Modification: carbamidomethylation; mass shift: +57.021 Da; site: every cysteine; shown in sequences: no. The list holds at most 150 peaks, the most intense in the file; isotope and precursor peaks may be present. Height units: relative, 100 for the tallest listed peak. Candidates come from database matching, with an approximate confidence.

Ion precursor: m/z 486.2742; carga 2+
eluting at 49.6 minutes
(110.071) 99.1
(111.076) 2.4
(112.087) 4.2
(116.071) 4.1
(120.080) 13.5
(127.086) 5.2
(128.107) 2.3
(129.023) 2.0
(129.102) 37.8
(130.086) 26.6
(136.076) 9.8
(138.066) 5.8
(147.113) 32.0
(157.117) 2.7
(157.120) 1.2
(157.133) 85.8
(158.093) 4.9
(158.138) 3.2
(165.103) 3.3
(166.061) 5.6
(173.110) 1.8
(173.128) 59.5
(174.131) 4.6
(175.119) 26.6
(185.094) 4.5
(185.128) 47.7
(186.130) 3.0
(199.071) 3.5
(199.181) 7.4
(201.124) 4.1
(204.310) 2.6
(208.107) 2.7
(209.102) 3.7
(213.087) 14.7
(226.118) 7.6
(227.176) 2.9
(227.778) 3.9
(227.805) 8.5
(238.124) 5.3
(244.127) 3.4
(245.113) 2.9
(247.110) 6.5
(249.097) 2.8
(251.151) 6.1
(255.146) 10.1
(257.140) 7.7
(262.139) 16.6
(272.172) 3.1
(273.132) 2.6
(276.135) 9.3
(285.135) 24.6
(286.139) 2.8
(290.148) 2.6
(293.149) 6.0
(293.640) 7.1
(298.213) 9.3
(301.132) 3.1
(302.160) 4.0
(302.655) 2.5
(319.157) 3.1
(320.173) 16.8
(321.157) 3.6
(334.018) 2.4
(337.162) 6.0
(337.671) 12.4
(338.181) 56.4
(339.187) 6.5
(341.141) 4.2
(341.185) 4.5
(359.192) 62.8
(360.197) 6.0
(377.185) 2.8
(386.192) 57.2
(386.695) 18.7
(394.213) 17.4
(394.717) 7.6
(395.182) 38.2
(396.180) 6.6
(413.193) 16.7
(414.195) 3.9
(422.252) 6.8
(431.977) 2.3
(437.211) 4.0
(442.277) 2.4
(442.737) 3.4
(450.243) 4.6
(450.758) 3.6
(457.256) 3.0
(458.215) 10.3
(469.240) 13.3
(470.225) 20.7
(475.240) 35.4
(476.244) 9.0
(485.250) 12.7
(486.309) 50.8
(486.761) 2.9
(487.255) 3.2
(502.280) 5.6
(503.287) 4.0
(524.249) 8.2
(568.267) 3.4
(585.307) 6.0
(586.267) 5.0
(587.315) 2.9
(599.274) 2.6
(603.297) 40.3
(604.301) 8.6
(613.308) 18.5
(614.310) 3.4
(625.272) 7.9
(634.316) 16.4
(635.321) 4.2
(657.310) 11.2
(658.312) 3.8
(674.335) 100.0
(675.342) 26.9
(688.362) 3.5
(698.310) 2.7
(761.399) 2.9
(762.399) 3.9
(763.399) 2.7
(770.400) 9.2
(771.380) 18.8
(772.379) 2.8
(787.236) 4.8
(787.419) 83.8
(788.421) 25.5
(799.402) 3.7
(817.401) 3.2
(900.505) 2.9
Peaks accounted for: 110.071 immonium H, 111.076 immonium H 13C, 112.087 immonium R-NH3, 136.076 immonium Y, 157.133 a2, 158.093 y1-NH3, 158.138 a2 13C, 175.119 y1, 185.128 b2, 186.130 b2 13C, 199.181 internal LL-CO, 227.176 internal LL, 293.640 y4-NH3^2, 298.213 b3, 320.173 y2-H2O, 321.157 y2-NH3, 337.162 internal AQH, 337.671 y5^2, 338.181 y2, 339.187 y2 13C, 394.213 y6^2, 394.717 y6^2 13C, 450.243 internal LAQH, 450.758 y7^2, 458.215 y3-NH3, 475.240 y3, 476.244 y3 13C, 586.267 y4-NH3, 603.297 y4, 604.301 y4 13C, 657.310 y5-NH3, 658.312 y5-NH3 13C, 674.335 y5, 675.342 y5 13C, 770.400 y6-NH3, 787.419 y6, 788.421 y6 13C, 900.505 y7
Peptide candidates:
1. ALLAQHYR	0.99
Modifications: none | Molecular formula: C44H70N14O11 | Calculated monoisotopic mass: 970.5348 Da | Precursor error: -1.0 ppm | Cleavages seen: 7 of 7 | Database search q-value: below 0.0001 | Organism: Mus musculus

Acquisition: Source species: Mus musculus. Enzymatic digestion was performed using trypsin. MS/MS on Orbitrap Exploris 480, fragmentation by HCD.